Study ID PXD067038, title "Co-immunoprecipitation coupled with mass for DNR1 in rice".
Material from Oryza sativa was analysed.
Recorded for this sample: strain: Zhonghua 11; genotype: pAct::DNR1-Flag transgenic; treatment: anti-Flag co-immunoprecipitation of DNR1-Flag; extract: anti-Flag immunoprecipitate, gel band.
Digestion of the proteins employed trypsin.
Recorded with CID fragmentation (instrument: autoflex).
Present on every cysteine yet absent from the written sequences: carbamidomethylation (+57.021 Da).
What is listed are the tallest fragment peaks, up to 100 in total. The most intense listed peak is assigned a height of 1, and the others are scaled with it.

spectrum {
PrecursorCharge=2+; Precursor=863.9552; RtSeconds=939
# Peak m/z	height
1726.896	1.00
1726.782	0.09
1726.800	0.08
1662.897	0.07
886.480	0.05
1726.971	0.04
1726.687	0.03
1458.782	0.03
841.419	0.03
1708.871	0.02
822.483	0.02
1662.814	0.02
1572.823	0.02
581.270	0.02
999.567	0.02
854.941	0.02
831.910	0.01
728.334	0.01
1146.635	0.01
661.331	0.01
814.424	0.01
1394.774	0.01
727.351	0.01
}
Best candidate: PGNPSGAFIPKPM[+15.9949]LER
P(correct): 90%
Mods: oxidation on M13 | Chemical formula: C77H123N21O22S | Precursor error: +5.0 ppm | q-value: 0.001 | Species: Oryza sativa | Cleavage: one end was not made by the enzyme | Order not fixed by the main ion series: P1-G2, P4-A7, P10-K11, P12-R16
Peaks accounted for: 661.331 (y5), 886.480 (y7), 999.567 (y8), 1146.635 (y9), 1458.782 (y13), 1572.823 (y14), 581.270 (b7), 728.334 (b8), 841.419 (b9), 822.483 (y7-CH4SO), 1394.774 (y13-CH4SO), 854.941 (p-H2O^2), 1726.896 (p)